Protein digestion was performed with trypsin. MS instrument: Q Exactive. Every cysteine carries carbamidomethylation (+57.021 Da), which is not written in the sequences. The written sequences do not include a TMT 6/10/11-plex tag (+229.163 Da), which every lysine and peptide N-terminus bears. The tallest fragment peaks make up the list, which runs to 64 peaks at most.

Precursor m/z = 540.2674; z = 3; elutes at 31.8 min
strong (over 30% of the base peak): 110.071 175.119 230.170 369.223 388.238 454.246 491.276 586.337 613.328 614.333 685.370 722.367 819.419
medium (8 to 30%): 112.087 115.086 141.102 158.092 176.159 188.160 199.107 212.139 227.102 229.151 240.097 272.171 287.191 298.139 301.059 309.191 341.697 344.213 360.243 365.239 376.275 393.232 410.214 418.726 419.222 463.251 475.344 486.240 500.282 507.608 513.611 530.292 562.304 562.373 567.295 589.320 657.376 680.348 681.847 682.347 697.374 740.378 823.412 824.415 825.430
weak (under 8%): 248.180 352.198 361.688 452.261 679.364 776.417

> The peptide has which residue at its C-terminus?
Arginine, written R.

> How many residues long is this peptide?
Peptide length = 13 residues.

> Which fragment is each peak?
b(4) = 614.33 | b(2) = 388.24 | cleaved tag = 230.17 | y(1) = 175.12 | y(9)-H3PO4 2+ = 454.25 | b(5) = 685.37 | a(4) = 586.34 | p-H3PO4 3+ = 507.61 | a(2) = 360.24 | imm. R-NH3 = 112.09 | a(5) = 657.38 | b(1) = 287.19 | y(1)-NH3 = 158.09 | y(8)-H3PO4 2+ = 418.73 | y(5)-H3PO4 = 486.24 | y(11)-H3PO4 2+ = 567.30 | internal-PEA = 298.14

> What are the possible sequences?
  GTPEAPPRGS(+79.97)QGR (99%)